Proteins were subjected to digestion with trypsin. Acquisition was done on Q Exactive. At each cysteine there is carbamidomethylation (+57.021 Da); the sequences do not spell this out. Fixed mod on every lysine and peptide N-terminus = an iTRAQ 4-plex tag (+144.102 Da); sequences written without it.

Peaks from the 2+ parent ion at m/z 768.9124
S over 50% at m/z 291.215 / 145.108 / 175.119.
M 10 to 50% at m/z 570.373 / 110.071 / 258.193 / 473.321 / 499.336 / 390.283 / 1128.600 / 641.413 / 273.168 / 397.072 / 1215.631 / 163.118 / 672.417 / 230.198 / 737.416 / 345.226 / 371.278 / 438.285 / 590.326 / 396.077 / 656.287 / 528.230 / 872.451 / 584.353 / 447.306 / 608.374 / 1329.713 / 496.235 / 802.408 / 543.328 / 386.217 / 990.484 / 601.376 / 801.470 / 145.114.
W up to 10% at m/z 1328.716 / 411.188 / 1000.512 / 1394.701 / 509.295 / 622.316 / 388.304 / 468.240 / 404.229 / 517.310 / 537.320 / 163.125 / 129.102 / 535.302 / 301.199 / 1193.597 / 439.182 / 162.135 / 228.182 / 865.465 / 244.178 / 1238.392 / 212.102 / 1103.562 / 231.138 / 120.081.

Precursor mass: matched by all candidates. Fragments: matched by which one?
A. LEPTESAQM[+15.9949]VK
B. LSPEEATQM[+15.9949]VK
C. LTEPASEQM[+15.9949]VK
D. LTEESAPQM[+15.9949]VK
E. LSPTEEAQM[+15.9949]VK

LSPTEEAQM[+15.9949]VK, labeled E. Matched b and y ions stand at 6 for A, 7 for B, 6 for C, 6 for D and 9 for E.

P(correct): 0.99
Identified fragments:
145.108: whole tag
230.198: a1
258.193: b1
291.215: y1
345.226: b2
390.283: y2
473.321: y3-CH4SO
528.230: int. PTEEA
537.320: y3
543.328: b4
601.376: y4-CH4SO
656.287: int. PTEEAQ
672.417: y5-CH4SO
865.465: y6
872.451: b7
1000.512: b8
1128.600: y9-CH4SO
1215.631: y10-CH4SO